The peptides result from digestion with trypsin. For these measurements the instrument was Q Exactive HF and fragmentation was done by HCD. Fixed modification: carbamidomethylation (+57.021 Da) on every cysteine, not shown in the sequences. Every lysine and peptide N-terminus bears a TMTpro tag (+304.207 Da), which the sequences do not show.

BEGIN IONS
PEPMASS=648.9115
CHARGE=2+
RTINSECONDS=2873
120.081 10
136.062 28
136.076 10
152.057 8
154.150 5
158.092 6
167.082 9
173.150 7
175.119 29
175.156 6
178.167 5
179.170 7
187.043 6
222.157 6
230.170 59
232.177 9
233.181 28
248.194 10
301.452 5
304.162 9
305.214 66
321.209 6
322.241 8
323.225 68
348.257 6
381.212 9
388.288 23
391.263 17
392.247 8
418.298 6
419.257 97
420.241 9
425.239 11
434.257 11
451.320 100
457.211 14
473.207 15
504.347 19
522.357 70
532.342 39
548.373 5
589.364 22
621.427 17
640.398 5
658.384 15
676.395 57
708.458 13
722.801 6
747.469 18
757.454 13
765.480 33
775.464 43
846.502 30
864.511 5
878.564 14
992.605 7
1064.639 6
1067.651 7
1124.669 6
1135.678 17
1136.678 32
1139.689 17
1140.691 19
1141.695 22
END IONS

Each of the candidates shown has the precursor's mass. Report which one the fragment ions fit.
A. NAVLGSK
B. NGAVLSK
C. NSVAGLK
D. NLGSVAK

Result: D, NLGSVAK.

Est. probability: 0.99
Fragment annotation: 305.214 = intact tag; 391.263 = a1; 419.257 = b1; 451.320 = y1; 504.347 = a2; 522.357 = y2; 532.342 = b2; 589.364 = b3; 621.427 = y3; 640.398 = precursor-NH3(2+); 658.384 = b4-H2O; 676.395 = b4; 708.458 = y4; 747.469 = y5-H2O; 757.454 = b5-H2O; 765.480 = y5; 775.464 = b5; 846.502 = b6; 878.564 = y6